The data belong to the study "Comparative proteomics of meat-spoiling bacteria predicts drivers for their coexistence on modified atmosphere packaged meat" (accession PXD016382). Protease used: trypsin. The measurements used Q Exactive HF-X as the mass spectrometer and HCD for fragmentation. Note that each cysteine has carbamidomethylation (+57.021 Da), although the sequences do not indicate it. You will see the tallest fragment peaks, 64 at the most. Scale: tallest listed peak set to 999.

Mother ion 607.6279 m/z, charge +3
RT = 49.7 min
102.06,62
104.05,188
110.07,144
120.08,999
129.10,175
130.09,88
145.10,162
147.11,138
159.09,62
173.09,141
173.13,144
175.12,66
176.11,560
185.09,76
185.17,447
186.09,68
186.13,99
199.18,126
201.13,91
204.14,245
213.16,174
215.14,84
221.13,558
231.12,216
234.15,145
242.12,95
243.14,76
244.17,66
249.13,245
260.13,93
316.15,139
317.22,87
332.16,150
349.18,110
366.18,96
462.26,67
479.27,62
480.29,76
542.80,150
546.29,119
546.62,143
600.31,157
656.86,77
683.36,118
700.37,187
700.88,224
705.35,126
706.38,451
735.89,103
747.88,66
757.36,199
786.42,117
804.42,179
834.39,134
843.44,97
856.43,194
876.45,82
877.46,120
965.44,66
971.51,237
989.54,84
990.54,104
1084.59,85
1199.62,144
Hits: {"IDHLYDVMENEIDSK": 0.99}
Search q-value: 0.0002; Protein match: Septation ring formation regulator EzrA (ezrA, A0AAW8RAJ8); Location: 292-306; Neutral mass: 1819.862 Da; Stretches of unproven order: I1-H3, Y5-D6, N10-E11
Assignments: [(757.36, "b6"), (856.43, "b7"), (104.05, "imm(M)"), (129.10, "y1-H2O"), (234.15, "y2"), (110.07, "imm(H)"), (147.11, "y1"), (834.39, "y7"), (705.35, "y6"), (349.18, "y3"), (366.18, "b3"), (201.13, "a2"), (130.09, "y1-NH3"), (462.26, "y4"), (965.44, "y8"), (479.27, "b4"), (102.06, "imm(E)")]